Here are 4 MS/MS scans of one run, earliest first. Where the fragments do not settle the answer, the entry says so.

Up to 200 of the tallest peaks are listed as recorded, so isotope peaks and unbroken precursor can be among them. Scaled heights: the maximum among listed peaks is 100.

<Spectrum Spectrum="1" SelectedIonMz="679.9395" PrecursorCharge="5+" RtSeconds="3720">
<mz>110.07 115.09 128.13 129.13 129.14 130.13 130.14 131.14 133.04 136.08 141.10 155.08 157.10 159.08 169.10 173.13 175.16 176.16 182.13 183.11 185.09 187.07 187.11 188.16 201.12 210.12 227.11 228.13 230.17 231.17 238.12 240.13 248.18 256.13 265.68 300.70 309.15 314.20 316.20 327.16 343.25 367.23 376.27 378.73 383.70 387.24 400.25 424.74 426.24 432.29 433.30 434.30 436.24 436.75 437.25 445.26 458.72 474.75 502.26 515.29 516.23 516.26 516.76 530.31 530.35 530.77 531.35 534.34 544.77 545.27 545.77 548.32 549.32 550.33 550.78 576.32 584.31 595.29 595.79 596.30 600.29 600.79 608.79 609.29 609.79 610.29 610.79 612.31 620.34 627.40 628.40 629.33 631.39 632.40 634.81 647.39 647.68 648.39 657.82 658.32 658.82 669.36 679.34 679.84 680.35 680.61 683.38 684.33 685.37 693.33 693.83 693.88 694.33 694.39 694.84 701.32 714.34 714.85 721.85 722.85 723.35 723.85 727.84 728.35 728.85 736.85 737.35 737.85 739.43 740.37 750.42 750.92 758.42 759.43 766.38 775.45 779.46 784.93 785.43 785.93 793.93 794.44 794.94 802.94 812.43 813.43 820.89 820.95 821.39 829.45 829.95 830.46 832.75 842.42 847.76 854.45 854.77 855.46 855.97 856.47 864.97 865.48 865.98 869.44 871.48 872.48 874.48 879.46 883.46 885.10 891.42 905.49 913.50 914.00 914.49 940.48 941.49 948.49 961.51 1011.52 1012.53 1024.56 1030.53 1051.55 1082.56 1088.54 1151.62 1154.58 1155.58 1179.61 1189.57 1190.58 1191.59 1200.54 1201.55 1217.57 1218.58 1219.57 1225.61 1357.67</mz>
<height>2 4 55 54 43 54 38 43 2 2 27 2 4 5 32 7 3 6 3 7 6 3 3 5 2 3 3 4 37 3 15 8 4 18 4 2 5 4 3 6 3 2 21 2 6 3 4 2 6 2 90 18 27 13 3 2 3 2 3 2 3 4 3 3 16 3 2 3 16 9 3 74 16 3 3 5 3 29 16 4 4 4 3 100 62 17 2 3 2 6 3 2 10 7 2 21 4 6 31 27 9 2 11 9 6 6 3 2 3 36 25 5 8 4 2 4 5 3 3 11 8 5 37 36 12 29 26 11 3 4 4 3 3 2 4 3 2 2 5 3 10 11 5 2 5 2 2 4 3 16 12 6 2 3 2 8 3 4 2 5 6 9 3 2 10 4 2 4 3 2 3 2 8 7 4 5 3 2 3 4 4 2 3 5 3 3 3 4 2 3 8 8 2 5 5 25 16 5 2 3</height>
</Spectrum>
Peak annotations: 376.27 = y1 +K[TMT6plex]; 433.30 = y2 +G; 548.32 = y3 +D; 647.39 = y4 +V; 775.45 = y5 +Q; 961.51 = y7 +GE; 343.25 = b1 +[TMT6plex]-L; 628.40 = b3 +RE; 378.73 = b4^2+ +Q; 871.48 = b5 +D; 436.24 = b5^2+; 516.26 = b6^2+ +C[Carbamidomethyl]; 1088.54 = b7 +G; 544.77 = b7^2+; 1217.57 = b8 +E; 609.29 = b8^2+; 657.82 = b9^2+ +P; 693.33 = b10^2+ +A; 736.85 = b11^2+ +S; 820.89 = b13^2+ +PA; 530.31 = y3-18; 758.42 = y5-17; 1030.53 = y8-98; 693.88 = y11-98^2+; 750.42 = y12-98^2+; 793.93 = y13-98^2+; 829.45 = y14-98^2+; 869.44 = y14-18^2+; 864.97 = y15-98^2+; 913.50 = y16-98^2+; 739.43 = b4-17; 854.45 = b5-17; 1200.54 = b8-17; 600.29 = b8-18^2+; 684.33 = b10-18^2+; 727.84 = b11-18^2+; 1189.57 = a8; 141.10 = internal PA-28; 157.10 = internal SP-28; 159.08 = internal AS; 169.10 = internal PA; 173.13 = internal SI-28; 183.11 = internal SI-18; 185.09 = internal SP; 187.07 = internal GE; 201.12 = internal SI; 228.13 = internal QV; 238.12 = internal PAS-18; 240.13 = internal PAA; 256.13 = internal PAS; 327.16 = internal ASPA; 133.04 = C(cam) immonium; 230.17 = intact tag; 128.13 = tag reporter; 129.13 = tag reporter; 129.14 = tag reporter; 130.13 = tag reporter; 130.14 = tag reporter; 131.14 = tag reporter; 231.17 = intact tag 13C; 434.30 = y2 13C; 436.75 = b5^2+ 13C; 437.25 = b5^2+ 13C2; 516.76 = b6^2+ 13C; 545.27 = b7^2+ 13C; 545.77 = b7^2+ 13C2; 549.32 = y3 13C; 550.33 = y3 13C2; 600.79 = b8-18^2+ 13C; 609.79 = b8^2+ 13C; 610.29 = b8^2+ 13C2; 610.79 = b8^2+ 13C3; 648.39 = y4 13C; 658.32 = b9^2+ 13C; 658.82 = b9^2+ 13C2; 693.83 = b10^2+ 13C; 694.33 = b10^2+ 13C2; 694.84 = b10^2+ 13C3; 728.35 = b11-18^2+ 13C; 728.85 = b11-18^2+ 13C2; 737.35 = b11^2+ 13C; 737.85 = b11^2+ 13C2; 750.92 = y12-98^2+ 13C; 759.43 = y5-17 13C; 794.44 = y13-98^2+ 13C; 794.94 = y13-98^2+ 13C2; 821.39 = b13^2+ 13C; 829.95 = y14-98^2+ 13C; 830.46 = y14-98^2+ 13C2; 855.46 = b5-17 13C; 865.48 = y15-98^2+ 13C; 865.98 = y15-98^2+ 13C2; 872.48 = b5 13C; 914.00 = y16-98^2+ 13C; 914.49 = y16-98^2+ 13C2; 1190.58 = a8 13C; 1191.59 = a8 13C2; 1201.55 = b8-17 13C; 1218.58 = b8 13C; 1219.57 = b8 13C2
Possible identities:
- [TMT6plex]-LREQDC[Carbamidomethyl]GEPASPAASISRLS[Phospho]GEQVDGK[TMT6plex] (0.50)
- [TMT6plex]-LREQDC[Carbamidomethyl]GEPASPAASIS[Phospho]RLSGEQVDGK[TMT6plex] (0.45)
Localization is not certain.
Source protein: Frizzled-6 (FZD6, O60353)
Precursor neutral mass: 3394.661 Da

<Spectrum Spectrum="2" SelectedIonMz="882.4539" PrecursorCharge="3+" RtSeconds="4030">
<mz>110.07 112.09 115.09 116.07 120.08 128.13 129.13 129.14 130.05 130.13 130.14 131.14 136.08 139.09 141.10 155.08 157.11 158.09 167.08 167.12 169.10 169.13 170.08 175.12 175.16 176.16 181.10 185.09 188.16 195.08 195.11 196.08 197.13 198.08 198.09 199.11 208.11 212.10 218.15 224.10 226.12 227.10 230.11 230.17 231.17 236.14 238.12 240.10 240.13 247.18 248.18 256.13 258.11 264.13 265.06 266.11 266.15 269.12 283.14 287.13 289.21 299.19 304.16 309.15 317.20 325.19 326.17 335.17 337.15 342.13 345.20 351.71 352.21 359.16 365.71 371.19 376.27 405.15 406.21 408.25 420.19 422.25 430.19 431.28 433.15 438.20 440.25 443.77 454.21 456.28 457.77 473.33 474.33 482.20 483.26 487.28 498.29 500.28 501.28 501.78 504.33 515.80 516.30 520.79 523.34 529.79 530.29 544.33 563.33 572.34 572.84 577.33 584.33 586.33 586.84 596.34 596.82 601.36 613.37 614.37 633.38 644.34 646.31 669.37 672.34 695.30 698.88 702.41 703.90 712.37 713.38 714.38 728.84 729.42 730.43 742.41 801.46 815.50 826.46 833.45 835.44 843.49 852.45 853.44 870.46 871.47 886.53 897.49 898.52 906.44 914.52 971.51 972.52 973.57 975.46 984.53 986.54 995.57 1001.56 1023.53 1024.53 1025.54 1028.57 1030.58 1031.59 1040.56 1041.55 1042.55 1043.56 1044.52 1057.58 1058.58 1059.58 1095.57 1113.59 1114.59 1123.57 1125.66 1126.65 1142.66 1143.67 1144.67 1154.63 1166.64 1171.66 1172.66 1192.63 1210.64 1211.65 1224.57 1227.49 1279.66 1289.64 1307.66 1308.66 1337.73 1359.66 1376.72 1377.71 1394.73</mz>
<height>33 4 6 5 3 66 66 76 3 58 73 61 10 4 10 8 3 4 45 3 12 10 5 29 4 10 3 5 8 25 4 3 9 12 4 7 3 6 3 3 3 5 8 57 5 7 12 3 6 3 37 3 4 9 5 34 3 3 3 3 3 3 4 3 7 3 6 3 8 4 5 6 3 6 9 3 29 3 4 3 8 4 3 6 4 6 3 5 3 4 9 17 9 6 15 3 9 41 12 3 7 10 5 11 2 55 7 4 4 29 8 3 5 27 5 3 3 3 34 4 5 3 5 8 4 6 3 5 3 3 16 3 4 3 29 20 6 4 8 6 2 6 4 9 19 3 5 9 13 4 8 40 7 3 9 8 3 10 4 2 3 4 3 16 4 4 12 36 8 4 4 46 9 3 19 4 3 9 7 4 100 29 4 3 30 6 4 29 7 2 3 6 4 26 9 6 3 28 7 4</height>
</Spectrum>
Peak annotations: 175.12 = y1 +R; 304.16 = y2 +E; 500.28 = y4 +PV; 613.37 = y5 +L; 742.41 = y6 +E; 870.46 = y7 +Q; 971.51 = y8 +T; 1042.55 = y9 +A; 1113.59 = y10 +A; 1210.64 = y11 +P; 317.20 = b1 +[TMT6plex]-S; 601.36 = b3 +RQ; 365.71 = b4^2+ +E; 843.49 = b5 +L; 422.25 = b5^2+; 914.52 = b6 +A; 457.77 = b6^2+; 1001.56 = b7 +S; 1058.58 = b8 +G; 529.79 = b8^2+; 1171.66 = b9 +L; 586.33 = b9^2+; 157.11 = y1-18; 158.09 = y1-17; 287.13 = y2-17; 483.26 = y4-17; 596.34 = y5-17; 852.45 = y7-18; 853.44 = y7-17; 1024.53 = y9-18; 1095.57 = y10-18; 1192.63 = y11-18; 596.82 = y11-18^2+; 1279.66 = y12-98; 1376.72 = y13-98; 456.28 = b2-17; 584.33 = b3-17; 713.38 = b4-17; 826.46 = b5-17; 897.49 = b6-17; 984.53 = b7-17; 1040.56 = b8-18; 1041.55 = b8-17; 520.79 = b8-18^2+; 1154.63 = b9-17; 577.33 = b9-18^2+; 1337.73 = b11-98; 669.37 = b11-98^2+; 289.21 = a1; 815.50 = a5; 886.53 = a6; 1030.58 = a8; 1143.67 = a9; 141.10 = internal PA-28; 169.10 = internal PA; 169.13 = internal PV-28; 197.13 = internal PV; 212.10 = internal TQ-18; 230.11 = internal TQ; 240.10 = internal QE-18; 240.13 = internal PAA; 258.11 = internal QE; 265.06 = internal PS[Phospho]; 326.17 = internal PVE; 359.16 = internal TQE; 371.19 = internal QEL; 430.19 = internal ATQE; 433.15 = internal PS[Phospho]PA; 112.09 = R-17 immonium; 230.17 = intact tag; 128.13 = tag reporter; 129.13 = tag reporter; 129.14 = tag reporter; 130.13 = tag reporter; 130.14 = tag reporter; 131.14 = tag reporter; 231.17 = intact tag 13C; 501.28 = y4 13C; 530.29 = b8^2+ 13C; 586.84 = b9^2+ 13C; 614.37 = y5 13C; 714.38 = b4-17 13C; 871.47 = y7 13C; 972.52 = y8 13C; 1025.54 = y9-18 13C; 1031.59 = a8 13C; 1043.56 = y9 13C; 1059.58 = b8 13C; 1114.59 = y10 13C; 1144.67 = a9 13C; 1172.66 = b9 13C; 1211.65 = y11 13C; 1377.71 = y13-98 13C
Possible identities:
- [TMT6plex]-SRQELASGLPS[Phospho]PAATQELPVER (0.99)
Source protein: Transforming acidic coiled-coil-containing protein 2 (TACC2, O95359)
Precursor neutral mass: 2644.340 Da

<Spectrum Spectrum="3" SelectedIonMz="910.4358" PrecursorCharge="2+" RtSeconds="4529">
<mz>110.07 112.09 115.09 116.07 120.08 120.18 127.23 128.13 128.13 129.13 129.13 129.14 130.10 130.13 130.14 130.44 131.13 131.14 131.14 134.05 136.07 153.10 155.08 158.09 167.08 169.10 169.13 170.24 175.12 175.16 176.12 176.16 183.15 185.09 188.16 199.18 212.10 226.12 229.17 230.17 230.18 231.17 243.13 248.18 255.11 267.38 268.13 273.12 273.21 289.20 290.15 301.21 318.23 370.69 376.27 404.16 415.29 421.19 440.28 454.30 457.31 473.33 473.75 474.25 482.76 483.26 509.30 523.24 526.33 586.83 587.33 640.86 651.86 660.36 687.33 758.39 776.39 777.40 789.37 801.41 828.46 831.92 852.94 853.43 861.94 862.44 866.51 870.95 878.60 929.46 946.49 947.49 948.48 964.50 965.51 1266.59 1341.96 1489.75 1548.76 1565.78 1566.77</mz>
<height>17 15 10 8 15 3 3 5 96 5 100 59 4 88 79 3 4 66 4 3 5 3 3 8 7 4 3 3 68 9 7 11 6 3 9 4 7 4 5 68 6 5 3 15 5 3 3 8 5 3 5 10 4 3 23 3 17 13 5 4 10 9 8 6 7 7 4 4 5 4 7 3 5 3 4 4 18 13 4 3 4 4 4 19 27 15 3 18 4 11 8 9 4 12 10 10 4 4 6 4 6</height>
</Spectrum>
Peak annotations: 175.12 = y1 +R; 290.15 = y2 +D; 421.19 = y3 +M; 776.39 = y6 +LLE; 301.21 = b1 +[TMT6plex]-A; 457.31 = b2 +R; 158.09 = y1-17; 273.12 = y2-17; 404.16 = y3-17; 758.39 = y6-18; 440.28 = b2-17; 526.33 = b3-98; 946.49 = b7-98; 473.75 = b7-98^2+; 586.83 = b9-98^2+; 273.21 = a1; 112.09 = R-17 immonium; 120.08 = F immonium; 230.17 = intact tag; 128.13 = tag reporter; 128.13 = tag reporter; 129.13 = tag reporter; 129.13 = tag reporter; 129.14 = tag reporter; 130.13 = tag reporter; 130.14 = tag reporter; 131.13 = tag reporter; 131.14 = tag reporter; 131.14 = tag reporter; 176.12 = y1 13C; 231.17 = intact tag 13C; 474.25 = b7-98^2+ 13C; 777.40 = y6 13C
Possible identities:
- [TMT6plex]-ARS[Phospho]GTFDLLEMDR (0.80)
- [TMT6plex]-ARSGT[Phospho]FDLLEMDR (0.20)
Localization is not certain.
Source protein: 4'-phosphopantetheine phosphatase (PANK4, Q9NVE7)
Precursor neutral mass: 1818.857 Da

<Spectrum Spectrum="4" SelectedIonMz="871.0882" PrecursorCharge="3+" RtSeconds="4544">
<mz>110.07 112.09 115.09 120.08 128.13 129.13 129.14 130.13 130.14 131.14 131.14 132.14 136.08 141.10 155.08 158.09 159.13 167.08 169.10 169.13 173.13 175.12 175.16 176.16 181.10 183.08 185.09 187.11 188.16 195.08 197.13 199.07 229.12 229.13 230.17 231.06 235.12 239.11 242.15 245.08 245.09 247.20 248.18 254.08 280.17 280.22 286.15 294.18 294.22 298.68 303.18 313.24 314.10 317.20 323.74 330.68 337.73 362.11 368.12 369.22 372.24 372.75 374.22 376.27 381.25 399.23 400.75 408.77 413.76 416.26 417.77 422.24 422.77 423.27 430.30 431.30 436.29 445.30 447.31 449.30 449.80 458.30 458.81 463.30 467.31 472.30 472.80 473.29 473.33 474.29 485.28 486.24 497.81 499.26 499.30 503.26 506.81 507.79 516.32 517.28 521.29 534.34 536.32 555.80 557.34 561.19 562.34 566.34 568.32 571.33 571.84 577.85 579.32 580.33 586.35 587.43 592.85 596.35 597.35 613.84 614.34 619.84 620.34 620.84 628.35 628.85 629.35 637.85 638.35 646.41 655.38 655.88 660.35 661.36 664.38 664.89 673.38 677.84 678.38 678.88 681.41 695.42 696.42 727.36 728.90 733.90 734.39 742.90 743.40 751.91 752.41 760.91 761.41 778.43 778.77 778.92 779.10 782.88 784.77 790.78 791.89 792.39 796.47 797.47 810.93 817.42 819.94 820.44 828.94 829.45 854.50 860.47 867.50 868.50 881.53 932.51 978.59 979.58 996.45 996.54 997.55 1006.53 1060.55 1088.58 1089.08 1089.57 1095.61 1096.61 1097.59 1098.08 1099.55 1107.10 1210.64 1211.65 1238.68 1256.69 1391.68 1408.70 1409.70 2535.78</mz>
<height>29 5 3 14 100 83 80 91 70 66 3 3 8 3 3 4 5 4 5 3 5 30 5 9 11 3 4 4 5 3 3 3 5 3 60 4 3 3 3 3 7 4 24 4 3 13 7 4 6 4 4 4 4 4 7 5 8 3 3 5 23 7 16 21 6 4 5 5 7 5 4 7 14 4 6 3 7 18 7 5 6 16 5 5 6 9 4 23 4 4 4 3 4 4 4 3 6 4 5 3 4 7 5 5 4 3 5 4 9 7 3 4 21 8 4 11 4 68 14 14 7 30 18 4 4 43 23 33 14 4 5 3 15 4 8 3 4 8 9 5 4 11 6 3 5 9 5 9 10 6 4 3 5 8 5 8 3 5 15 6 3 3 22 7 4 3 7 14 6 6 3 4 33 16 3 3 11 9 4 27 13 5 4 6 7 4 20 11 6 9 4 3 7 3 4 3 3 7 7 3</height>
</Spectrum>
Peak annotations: 175.12 = y1 +R; 303.18 = y2 +Q; 416.26 = y3 +L; 660.35 = y5 +PM[Oxidation]; 330.68 = y5^2+; 860.47 = y7 +TV; 1060.55 = y9 +EA; 587.43 = b1 +[TMT6plex]-K[TMT6plex]; 294.22 = b1^2+; 337.73 = b2^2+ +S; 521.29 = b5^2+ +S[Phospho]TV; 158.09 = y1-17; 286.15 = y2-17; 399.23 = y3-17; 499.30 = y4-64; 596.35 = y5-64; 298.68 = y5-64^2+; 695.42 = y6-64; 796.47 = y7-64; 867.50 = y8-64; 996.54 = y9-64; 1095.61 = y10-64; 1210.64 = y11-64; 372.24 = b3-98^2+; 422.77 = b4-98^2+; 472.30 = b5-98^2+; 555.80 = b6-98^2+; 677.84 = b8-98^2+; 727.36 = b9-98^2+; 791.89 = b10-98^2+; 112.09 = R-17 immonium; 230.17 = intact tag; 128.13 = tag reporter; 129.13 = tag reporter; 129.14 = tag reporter; 130.13 = tag reporter; 130.14 = tag reporter; 131.14 = tag reporter; 131.14 = tag reporter; 132.14 = tag reporter 13C; 372.75 = b3-98^2+ 13C; 423.27 = b4-98^2+ 13C; 472.80 = b5-98^2+ 13C; 597.35 = y5-64 13C; 661.36 = y5 13C; 696.42 = y6-64 13C; 792.39 = b10-98^2+ 13C; 797.47 = y7-64 13C; 868.50 = y8-64 13C; 997.55 = y9-64 13C; 1096.61 = y10-64 13C; 1211.65 = y11-64 13C
Possible identities:
- [TMT6plex]-K[TMT6plex]SS[Phospho]TVS[Phospho]EDVEATVPM[Oxidation]LQR (0.45)
- [TMT6plex]-K[TMT6plex]SST[Phospho]VS[Phospho]EDVEATVPM[Oxidation]LQR (0.25)
- [TMT6plex]-K[TMT6plex]SS[Phospho]TVSEDVEAT[Phospho]VPM[Oxidation]LQR (0.10)
- [TMT6plex]-K[TMT6plex]SST[Phospho]VSEDVEAT[Phospho]VPM[Oxidation]LQR (0.10)
Localization is not certain.
Source protein: Volume-regulated anion channel subunit LRRC8A (LRRC8A, Q8IWT6)
Precursor neutral mass: 2610.243 Da

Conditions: Sample: Homo sapiens. Experimental condition: strain: KKU-213; material: biliary tract cancer cells; extract: IMAC phosphopeptide enrichment. Digested with trypsin. The instrument used was Q Exactive.